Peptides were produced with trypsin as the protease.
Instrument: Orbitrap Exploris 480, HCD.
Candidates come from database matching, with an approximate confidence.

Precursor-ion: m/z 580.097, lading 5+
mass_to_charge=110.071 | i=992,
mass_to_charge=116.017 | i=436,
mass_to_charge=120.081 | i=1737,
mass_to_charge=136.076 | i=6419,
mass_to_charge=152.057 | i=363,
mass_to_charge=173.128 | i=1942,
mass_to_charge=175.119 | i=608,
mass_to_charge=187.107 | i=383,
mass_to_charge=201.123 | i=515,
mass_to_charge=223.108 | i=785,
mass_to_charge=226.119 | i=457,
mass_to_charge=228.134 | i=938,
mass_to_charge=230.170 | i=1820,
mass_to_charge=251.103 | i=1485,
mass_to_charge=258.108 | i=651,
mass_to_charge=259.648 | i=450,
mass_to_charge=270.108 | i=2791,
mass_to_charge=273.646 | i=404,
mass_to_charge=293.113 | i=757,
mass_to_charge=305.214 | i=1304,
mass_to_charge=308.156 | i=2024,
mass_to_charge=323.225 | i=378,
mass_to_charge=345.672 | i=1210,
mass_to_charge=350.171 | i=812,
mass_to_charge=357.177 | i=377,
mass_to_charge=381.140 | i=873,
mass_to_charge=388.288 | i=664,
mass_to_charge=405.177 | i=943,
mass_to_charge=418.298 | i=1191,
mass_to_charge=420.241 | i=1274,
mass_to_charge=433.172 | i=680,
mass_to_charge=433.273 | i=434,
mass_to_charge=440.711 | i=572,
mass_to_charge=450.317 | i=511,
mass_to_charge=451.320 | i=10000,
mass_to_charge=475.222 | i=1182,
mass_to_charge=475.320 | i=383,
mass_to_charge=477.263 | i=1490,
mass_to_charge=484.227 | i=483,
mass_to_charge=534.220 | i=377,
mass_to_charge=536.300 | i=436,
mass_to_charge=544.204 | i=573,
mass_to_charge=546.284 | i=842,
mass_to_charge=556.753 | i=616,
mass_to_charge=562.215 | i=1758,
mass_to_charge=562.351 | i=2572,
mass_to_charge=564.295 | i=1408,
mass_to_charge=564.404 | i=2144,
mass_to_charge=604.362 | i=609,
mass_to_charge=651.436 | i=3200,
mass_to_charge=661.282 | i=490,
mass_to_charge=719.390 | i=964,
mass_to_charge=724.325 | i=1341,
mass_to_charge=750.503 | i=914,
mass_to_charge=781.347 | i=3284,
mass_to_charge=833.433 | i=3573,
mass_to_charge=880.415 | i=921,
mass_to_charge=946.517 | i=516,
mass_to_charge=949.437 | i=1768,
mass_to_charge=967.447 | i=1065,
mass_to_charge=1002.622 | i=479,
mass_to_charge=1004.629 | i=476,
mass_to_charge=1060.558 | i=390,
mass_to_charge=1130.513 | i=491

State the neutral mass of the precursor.
Evaluating 5 × (m/z − 1.00728) gives 2895.449 Da.

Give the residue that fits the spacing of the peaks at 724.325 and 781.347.
Observed 57.022, residue mass 57.021, matched to glycine (G).

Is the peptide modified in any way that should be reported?
Yes. Present: a TMTpro tag on the N-terminus, carbamidomethylation on C4 and a TMTpro tag on K21.

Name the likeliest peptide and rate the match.
* [TMTpro]-DGSC[Carbamidomethyl]GVSYVVQEPGDYEVSIK[TMTpro] (almost certain, 99%)

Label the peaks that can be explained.
* 451.320 = y1
* 136.076 = imm. Y
* 781.347 = b5
* 651.436 = y3
* 270.108 = int PGD
* 564.404 = y2
* 173.128 = int SI-CO
* 949.437 = b7-H2O
* 562.215 = int PGDYE
* 477.263 = b2
* 251.103 = int SY
* 564.295 = b3
* 724.325 = b4
* 305.214 = whole tag
* 420.241 = b1
* 967.447 = b7
* 228.134 = int VQ
* 880.415 = b6
* 750.503 = y4
* 546.284 = b3-H2O
* 350.171 = int VSY
* 223.108 = int SY-CO
* 293.113 = int YE
* 433.172 = int PGDY
* 258.108 = int QE
* 201.123 = int SI
* 1130.513 = b8
* 661.282 = int PGDYEV
* 536.300 = a3
* 187.107 = int VS
* 357.177 = int VQE

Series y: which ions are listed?
y1, y2, y3 and y4.

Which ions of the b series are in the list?
b1, b2, b3, b4, b5, b6, b7 and b8.

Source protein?
Filamin-C (FLNC, Q14315), residues 2366 to 2386.

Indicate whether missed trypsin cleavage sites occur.
It has none.